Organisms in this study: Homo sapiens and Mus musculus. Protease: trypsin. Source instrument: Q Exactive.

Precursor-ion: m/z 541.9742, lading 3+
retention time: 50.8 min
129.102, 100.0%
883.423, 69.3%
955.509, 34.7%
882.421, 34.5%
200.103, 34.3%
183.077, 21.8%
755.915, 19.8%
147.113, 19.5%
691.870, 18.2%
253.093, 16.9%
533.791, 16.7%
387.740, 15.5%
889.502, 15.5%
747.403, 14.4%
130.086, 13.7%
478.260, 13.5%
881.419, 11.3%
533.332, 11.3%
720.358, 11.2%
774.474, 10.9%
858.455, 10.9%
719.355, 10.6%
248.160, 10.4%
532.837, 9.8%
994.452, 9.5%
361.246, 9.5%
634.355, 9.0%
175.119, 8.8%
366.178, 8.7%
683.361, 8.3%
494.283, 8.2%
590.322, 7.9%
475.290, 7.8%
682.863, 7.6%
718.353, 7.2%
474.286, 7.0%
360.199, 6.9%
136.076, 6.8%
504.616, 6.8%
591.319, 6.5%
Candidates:
- LKEHVQSLETQIAK	90%
Mods: none
Intensity explained: 34%
Source protein: Protein BCAP (Odf2l, Q9D478)
Residues: 201-214
Organism: Mus musculus
Residues whose order the peaks leave open: E3-Q6, S7-A13
Fragment assignments: y1-H2O (129.102); y13++ (755.915); y1 (147.113); y12++ (691.870); y8 (889.502); y13-NH3++ (747.403); y1-NH3 (130.086); y12-NH3++ (683.361); b5-NH3 (590.322); y12-H2O++ (682.863)